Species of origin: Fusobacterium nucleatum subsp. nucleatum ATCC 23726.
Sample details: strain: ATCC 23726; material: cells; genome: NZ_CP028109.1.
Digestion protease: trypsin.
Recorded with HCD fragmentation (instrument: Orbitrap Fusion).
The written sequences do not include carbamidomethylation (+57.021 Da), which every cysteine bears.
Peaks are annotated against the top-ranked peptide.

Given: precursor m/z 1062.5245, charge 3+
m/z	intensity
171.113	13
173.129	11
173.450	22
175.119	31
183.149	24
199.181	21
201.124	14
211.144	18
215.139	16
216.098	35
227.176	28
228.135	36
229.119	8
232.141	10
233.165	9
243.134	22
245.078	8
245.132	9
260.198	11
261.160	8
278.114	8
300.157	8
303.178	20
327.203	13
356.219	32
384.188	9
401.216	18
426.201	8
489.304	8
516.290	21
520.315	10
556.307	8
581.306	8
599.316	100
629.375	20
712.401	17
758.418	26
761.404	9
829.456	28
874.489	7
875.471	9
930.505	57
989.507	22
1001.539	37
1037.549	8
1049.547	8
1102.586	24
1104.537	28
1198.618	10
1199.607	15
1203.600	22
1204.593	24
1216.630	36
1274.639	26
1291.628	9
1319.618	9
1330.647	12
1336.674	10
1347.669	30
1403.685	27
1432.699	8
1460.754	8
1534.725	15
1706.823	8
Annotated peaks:
y1 +R	175.12
y2 +G	232.14
y3 +A	303.18
y5 +NV	516.29
y6 +I	629.38
y7 +E	758.42
y8 +A	829.46
y9 +T	930.51
y10 +A	1001.54
y11 +T	1102.59
y12 +N	1216.63
y13 +M	1347.67
y14 +L	1460.75
b2 +IN	228.14
b3 +V	327.20
b6 +TGA	556.31
b13	1291.63
y12-H2O	1198.62
y12-NH3	1199.61
y13-NH3	1330.65
Peptide call: INVTGANSTGVYNTGEFLMNTATAEINVAGR (99%)
Theoretical neutral mass: 3184.5459 Da; Share of listed intensity explained: 38%; Backbone bonds with an ion: 17 of 30; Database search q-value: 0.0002; Taxon: Fusobacterium nucleatum